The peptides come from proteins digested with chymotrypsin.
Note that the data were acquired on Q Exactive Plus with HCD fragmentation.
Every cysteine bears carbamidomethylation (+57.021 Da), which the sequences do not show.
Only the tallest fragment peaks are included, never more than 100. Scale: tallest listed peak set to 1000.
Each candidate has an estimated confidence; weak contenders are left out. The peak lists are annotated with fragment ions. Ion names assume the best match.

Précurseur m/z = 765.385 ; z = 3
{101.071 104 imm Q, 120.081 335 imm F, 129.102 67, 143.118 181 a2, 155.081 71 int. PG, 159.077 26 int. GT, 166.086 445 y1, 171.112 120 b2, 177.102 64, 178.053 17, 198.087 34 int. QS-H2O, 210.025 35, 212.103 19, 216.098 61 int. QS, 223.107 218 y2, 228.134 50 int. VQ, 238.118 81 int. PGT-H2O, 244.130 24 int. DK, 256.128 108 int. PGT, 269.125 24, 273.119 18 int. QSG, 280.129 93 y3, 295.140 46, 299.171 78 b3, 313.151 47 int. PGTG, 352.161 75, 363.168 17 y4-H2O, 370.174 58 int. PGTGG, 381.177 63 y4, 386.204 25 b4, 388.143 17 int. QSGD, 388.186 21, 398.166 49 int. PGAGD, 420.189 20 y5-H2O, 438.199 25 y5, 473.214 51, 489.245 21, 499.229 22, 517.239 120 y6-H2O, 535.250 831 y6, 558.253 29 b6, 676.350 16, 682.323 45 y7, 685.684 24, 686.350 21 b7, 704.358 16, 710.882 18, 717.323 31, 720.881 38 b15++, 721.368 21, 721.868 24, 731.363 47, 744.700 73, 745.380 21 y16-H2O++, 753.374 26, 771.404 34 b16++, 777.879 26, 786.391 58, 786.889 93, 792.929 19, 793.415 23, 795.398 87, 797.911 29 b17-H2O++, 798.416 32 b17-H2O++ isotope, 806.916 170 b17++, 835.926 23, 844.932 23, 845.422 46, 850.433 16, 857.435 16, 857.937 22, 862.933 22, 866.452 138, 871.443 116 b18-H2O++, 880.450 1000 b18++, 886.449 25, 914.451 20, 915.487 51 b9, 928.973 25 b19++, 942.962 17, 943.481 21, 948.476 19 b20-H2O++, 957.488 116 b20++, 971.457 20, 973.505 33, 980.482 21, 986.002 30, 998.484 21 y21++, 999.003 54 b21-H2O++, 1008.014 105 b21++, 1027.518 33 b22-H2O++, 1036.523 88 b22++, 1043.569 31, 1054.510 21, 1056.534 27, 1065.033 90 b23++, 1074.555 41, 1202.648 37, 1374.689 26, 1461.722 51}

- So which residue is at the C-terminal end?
  Phenylalanine (F).

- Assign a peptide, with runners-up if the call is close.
  AVQSGDKTKKPGAGDTAFPGTGGF
Conf.: 0.99

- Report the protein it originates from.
  RNA-binding protein 14 (RBM14, Q96PK6), residues 158 to 181.

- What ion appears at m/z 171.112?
  The m/z 171.112 peak is b2, meaning the first 2 residues (AV), charge 1+.